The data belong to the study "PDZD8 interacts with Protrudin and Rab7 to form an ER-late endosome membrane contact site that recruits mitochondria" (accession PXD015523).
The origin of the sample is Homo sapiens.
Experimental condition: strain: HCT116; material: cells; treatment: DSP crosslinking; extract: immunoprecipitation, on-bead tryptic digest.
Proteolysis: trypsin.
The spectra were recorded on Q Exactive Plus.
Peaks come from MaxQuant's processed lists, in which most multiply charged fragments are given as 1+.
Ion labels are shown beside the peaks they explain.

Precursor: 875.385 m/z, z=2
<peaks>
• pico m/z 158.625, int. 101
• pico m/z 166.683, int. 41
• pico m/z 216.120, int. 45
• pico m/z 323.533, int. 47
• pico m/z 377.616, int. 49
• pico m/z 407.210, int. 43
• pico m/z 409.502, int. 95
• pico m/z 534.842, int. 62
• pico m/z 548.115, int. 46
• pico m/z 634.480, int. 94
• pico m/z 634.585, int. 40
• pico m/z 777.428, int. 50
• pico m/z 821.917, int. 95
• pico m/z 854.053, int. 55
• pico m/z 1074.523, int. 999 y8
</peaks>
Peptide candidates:
* DSSQEEDDIRDERR (60%)
* other (40%)